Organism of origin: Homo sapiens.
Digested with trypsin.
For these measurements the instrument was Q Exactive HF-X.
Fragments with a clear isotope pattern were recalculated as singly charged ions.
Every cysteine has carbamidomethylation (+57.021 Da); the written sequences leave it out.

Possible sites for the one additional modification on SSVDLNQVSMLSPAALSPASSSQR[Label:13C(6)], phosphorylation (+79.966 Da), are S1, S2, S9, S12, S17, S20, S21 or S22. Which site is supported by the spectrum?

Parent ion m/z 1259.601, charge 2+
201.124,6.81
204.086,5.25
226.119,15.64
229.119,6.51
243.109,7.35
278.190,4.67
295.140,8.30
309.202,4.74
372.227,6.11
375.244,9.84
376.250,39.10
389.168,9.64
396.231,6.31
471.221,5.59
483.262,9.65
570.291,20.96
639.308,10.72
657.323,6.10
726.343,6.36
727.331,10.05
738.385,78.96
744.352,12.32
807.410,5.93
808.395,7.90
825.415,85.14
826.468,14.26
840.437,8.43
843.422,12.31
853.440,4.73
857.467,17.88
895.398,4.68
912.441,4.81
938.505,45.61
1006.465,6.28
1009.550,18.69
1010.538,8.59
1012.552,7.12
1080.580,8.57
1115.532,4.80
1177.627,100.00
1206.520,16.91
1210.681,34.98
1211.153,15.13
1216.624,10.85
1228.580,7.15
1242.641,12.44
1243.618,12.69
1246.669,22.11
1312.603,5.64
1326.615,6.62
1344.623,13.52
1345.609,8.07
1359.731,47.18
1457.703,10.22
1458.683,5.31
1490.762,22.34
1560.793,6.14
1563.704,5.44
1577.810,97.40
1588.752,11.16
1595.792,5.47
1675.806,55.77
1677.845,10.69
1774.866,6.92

Modification at S12 explains y13 at 1344.623, y14 at 1457.703 and y15 at 1588.752; modification at S9 does not. What is seen for y9 at 938.505, y10 at 1009.550 and y12 at 1177.627 fits S12 and does not fit S17. Fits S12, not S20: y7 at 738.385, y9 at 938.505 and y12 at 1177.627. Site assignment: S12 (SSVDLNQVSMLS[Phospho]PAALSPASSSQR[Label:13C(6)]).

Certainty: firm
Fragment ions: 201.124 is int(LS), 229.119 is int(DL), 243.109 is int(NQ), 309.202 is y2, 389.168 is b4, 396.231 is y3, 471.221 is int(DLNQ), 483.262 is y4, 570.291 is y5, 726.343 is b7-H2O, 727.331 is b7-NH3, 738.385 is y7, 744.352 is b7, 807.410 is y8-H2O, 808.395 is y8-NH3, 825.415 is y8, 843.422 is b8, 912.441 is b9-H2O, 938.505 is y9, 1009.550 is y10, 1080.580 is y11, 1177.627 is y12, 1243.618 is b12-H3PO4, 1246.669 is y13-H3PO4, 1326.615 is y13-H2O, 1344.623 is y13, 1359.731 is y14-H3PO4, 1457.703 is y14, 1490.762 is y15-H3PO4, 1563.704 is b15-NH3, 1577.810 is y16-H3PO4, 1588.752 is y15, 1595.792 is b16-H3PO4, 1675.806 is y16, 1774.866 is y17